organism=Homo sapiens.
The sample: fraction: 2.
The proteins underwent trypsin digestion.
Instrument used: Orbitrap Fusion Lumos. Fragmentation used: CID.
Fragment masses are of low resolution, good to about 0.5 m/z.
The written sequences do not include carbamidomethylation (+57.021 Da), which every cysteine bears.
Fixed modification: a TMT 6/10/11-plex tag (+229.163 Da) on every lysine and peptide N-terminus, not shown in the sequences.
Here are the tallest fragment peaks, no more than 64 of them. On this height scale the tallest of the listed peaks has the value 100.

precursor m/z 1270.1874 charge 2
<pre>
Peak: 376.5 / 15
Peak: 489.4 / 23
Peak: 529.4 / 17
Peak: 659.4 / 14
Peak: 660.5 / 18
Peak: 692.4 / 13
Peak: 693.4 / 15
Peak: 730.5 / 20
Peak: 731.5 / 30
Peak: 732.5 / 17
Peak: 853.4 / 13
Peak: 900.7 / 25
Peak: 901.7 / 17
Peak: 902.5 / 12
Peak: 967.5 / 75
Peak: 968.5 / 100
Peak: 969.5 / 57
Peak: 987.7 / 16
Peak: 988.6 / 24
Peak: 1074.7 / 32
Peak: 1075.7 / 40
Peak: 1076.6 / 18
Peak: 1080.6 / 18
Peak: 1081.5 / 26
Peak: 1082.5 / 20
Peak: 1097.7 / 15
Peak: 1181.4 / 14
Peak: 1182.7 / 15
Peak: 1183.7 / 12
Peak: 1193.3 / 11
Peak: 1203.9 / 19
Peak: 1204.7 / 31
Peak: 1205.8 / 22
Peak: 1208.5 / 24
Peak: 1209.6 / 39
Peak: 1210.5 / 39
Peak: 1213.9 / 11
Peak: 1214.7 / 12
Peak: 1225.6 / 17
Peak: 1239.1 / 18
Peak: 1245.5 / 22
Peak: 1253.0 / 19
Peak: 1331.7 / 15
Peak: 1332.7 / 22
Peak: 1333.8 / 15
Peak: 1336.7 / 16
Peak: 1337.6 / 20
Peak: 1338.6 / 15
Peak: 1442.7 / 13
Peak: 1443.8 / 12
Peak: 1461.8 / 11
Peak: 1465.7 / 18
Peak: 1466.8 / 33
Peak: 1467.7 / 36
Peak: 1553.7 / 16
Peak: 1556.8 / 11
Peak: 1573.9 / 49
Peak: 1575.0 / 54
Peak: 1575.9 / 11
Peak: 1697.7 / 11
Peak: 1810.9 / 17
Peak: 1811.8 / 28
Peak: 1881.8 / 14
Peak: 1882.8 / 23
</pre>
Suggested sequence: LWYCDLQQESSGIAGILK (confidence 99%)
Modified residues: only the fixed ones | Formula: C109[13C]8H185N25[15N]2O33S | Backbone bonds with an ion: 12 of 17 | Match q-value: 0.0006 | From protein: Prolyl endopeptidase (PREP, P48147) | Species: Homo sapiens | Precursor neutral mass: 2538.360 Da
Peak identities:
<pre>
Peak: 376.5 / 15 [?]
Peak: 489.4 / 23 [y(2)]
Peak: 529.4 / 17 [b(2)]
Peak: 659.4 / 14 [y(4)]
Peak: 660.5 / 18 [?]
Peak: 692.4 / 13 [b(3)]
Peak: 693.4 / 15 [?]
Peak: 730.5 / 20 [y(5)]
Peak: 731.5 / 30 [?]
Peak: 732.5 / 17 [?]
Peak: 853.4 / 13 [?]
Peak: 900.7 / 25 [y(7)]
Peak: 901.7 / 17 [y(7) iso1]
Peak: 902.5 / 12 [?]
Peak: 967.5 / 75 [b(5)]
Peak: 968.5 / 100 [?]
Peak: 969.5 / 57 [?]
Peak: 987.7 / 16 [y(8)]
Peak: 988.6 / 24 [?]
Peak: 1074.7 / 32 [y(9)]
Peak: 1075.7 / 40 [?]
Peak: 1076.6 / 18 [?]
Peak: 1080.6 / 18 [b(6)]
Peak: 1081.5 / 26 [?]
Peak: 1082.5 / 20 [?]
Peak: 1097.7 / 15 [?]
Peak: 1181.4 / 14 [?]
Peak: 1182.7 / 15 [?]
Peak: 1183.7 / 12 [?]
Peak: 1193.3 / 11 [?]
Peak: 1203.9 / 19 [y(10)]
Peak: 1204.7 / 31 [?]
Peak: 1205.8 / 22 [?]
Peak: 1208.5 / 24 [b(7)]
Peak: 1209.6 / 39 [?]
Peak: 1210.5 / 39 [?]
Peak: 1213.9 / 11 [?]
Peak: 1214.7 / 12 [?]
Peak: 1225.6 / 17 [?]
Peak: 1239.1 / 18 [?]
Peak: 1245.5 / 22 [?]
Peak: 1253.0 / 19 [?]
Peak: 1331.7 / 15 [y(11)]
Peak: 1332.7 / 22 [?]
Peak: 1333.8 / 15 [?]
Peak: 1336.7 / 16 [b(8)]
Peak: 1337.6 / 20 [?]
Peak: 1338.6 / 15 [?]
Peak: 1442.7 / 13 [?]
Peak: 1443.8 / 12 [?]
Peak: 1461.8 / 11 [?]
Peak: 1465.7 / 18 [b(9)]
Peak: 1466.8 / 33 [?]
Peak: 1467.7 / 36 [?]
Peak: 1553.7 / 16 [?]
Peak: 1556.8 / 11 [?]
Peak: 1573.9 / 49 [?]
Peak: 1575.0 / 54 [?]
Peak: 1575.9 / 11 [?]
Peak: 1697.7 / 11 [?]
Peak: 1810.9 / 17 [?]
Peak: 1811.8 / 28 [?]
Peak: 1881.8 / 14 [?]
Peak: 1882.8 / 23 [?]
</pre>